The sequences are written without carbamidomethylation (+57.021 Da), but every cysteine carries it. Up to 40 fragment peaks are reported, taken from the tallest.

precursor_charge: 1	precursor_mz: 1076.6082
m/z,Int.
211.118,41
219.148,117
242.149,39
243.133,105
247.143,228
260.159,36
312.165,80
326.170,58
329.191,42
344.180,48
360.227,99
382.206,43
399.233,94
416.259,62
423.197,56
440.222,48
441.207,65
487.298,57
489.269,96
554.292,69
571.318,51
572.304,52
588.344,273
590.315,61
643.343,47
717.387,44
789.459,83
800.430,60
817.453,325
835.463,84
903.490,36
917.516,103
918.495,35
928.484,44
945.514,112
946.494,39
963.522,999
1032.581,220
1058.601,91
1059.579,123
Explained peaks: y2+ = 260.159, y3+ = 416.259, y4+ = 487.298, y5+ = 588.344, y6+ = 717.387, b2+ = 247.143, b3+ = 360.227, b4+ = 489.269, b5+ = 590.315, b7+ = 817.453, b8+ = 945.514, y2-H2O+ = 242.149, y5-NH3+ = 571.318, b5-H2O+ = 572.304, b6-H2O+ = 643.343, b7-NH3+ = 800.430, b8-NH3+ = 928.484, a2+ = 219.148, a7+ = 789.459, a8+ = 917.516, prec-H2O+ = 1058.601, prec-NH3+ = 1059.579, IE internal = 243.133, IET-H2O internal = 326.170, TAR internal = 329.191, IET internal = 344.180
Possible identities: {"FVIETARQL": "firm, 99%"}
Chemical formula: C49H81N13O14
Calculated monoisotopic mass: 1075.6026 Da
Backbone bonds with an ion: 7 of 8

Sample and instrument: Recorded for this sample: organism: Homo sapiens infected with Mycobacterium bovis BCG; strain: THP-1; material: macrophage-like cells (PMA-differentiated); treatment: infection with BCG-GFP; extract: HLA class I-bound peptides (W6/32 immunoprecipitation); fraction: pooled odd HPLC fractions. Data were acquired on peptides that had not been treated with a protease. Note that the instrument was Orbitrap Fusion Lumos.